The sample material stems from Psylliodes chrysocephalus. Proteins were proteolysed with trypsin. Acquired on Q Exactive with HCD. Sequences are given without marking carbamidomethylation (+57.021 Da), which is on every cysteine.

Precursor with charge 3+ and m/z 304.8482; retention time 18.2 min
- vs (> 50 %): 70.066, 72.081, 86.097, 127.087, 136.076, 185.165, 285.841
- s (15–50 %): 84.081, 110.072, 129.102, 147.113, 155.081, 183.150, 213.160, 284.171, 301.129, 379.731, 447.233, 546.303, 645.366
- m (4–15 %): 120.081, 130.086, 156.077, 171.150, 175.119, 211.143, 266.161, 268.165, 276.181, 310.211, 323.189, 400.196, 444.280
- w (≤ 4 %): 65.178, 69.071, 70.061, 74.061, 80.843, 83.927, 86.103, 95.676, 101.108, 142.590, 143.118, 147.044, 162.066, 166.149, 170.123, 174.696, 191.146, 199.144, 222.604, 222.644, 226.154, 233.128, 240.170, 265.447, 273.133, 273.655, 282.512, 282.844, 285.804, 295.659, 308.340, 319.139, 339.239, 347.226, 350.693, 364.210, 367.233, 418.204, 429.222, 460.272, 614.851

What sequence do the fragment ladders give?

Precursor m/z 304.8482, charge 3+, neutral mass 911.523 Da.

Reading from the C-terminal end, the y series starts at water plus a proton (19.018):
y1 147.113: +128.095 = K
y2 284.171: +137.058 = H
y3 447.233: +163.062 = Y
y4 546.303: +99.070 = V
y5 645.366: +99.063 = V
How far from the last y ion to MH+? 267.16 = residues left unassigned

b series, reading in from the N-terminus, initial value a proton (1.007):
b2 155.081: +154.074 = tentatively G + P, order unknown
b3 268.165: +113.084 = L/I
b4 367.233: +99.068 = V

Reading, N- to C-terminus: [154.074 Da]LVVYHK (unresolved stretches are given as masses). L = Leu or Ile.

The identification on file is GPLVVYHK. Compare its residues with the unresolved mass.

- GP: calculated 154.074, observed 154.074
Total: 911.523 Da calculated, 911.523 Da from the precursor.

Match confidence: confident
Marked peaks: 70.066 imm(P) | 72.081 imm(V) | 74.061 y1 2+ | 84.081 imm(K-NH3) | 86.097 imm(L/I) | 101.108 imm(K) | 110.072 imm(H) | 127.087 a2 | 129.102 y1-H2O | 130.086 y1-NH3 | 136.076 imm(Y) | 142.590 y2 2+ | 147.113 y1 | 155.081 b2 | 171.150 internal VV-CO | 183.150 internal PL-CO | 185.165 internal LV-CO | 199.144 internal VV | 211.143 internal PL | 213.160 internal LV | 240.170 a3 | 266.161 y2-H2O | 268.165 b3 | 273.133 internal YH-CO | 273.655 y4 2+ | 284.171 y2 | 285.841 y7 3+ | 301.129 internal YH | 310.211 internal PLV | 323.189 y5 2+ | 339.239 a4 | 367.233 b4 | 379.731 y6 2+ | 400.196 internal VYH | 429.222 y3-H2O | 447.233 y3 | 546.303 y4 | 645.366 y5